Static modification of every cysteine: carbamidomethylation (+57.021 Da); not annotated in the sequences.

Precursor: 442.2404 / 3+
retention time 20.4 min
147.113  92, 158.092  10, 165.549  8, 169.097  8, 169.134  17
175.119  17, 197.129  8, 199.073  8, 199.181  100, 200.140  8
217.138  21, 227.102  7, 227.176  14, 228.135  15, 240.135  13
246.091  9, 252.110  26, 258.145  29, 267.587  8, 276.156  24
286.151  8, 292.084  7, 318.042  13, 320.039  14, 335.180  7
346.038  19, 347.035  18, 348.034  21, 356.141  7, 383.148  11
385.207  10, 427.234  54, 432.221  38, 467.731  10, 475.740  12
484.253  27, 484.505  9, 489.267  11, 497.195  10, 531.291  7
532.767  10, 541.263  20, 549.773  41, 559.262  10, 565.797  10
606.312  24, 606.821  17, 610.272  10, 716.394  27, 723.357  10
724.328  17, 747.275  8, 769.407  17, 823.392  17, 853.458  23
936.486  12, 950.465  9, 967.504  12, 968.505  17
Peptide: IIMNHNINVEK (almost certain)
Modified residues: none | Calculated mass: 1323.6969 Da | Error: +1.9 ppm | Share of listed intensity explained: 56% | Stretches of unproven order: N8-V9
Peaks accounted for:
* 147.11 = y1
* 276.16 = y2
* 489.27 = y4
* 716.39 = y6
* 853.46 = y7
* 427.23 = y7^2
* 967.50 = y8
* 484.25 = y8^2
* 549.77 = y9^2
* 606.31 = y10^2
* 227.18 = b2
* 723.36 = b6
* 258.15 = y2-H2O
* 950.47 = y8-NH3
* 541.26 = y9-NH3^2
* 199.18 = a2
* 200.14 = NI-CO internal
* 228.14 = NI internal
* 246.09 = MN internal
* 252.11 = NH internal
* 383.15 = MNH internal
* 497.20 = MNHN internal

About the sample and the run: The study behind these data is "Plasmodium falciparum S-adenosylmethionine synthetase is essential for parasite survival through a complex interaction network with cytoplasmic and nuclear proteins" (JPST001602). Recorded for this sample: organism: Plasmodium falciparum; strain: NF54; extract: streptavidin pull-down of biotinylated proteins; method: nanoLC-MS/MS Orbitrap Exploris 480 DDA positive mode. The enzyme used for digestion was trypsin. Fragmentation | HCD.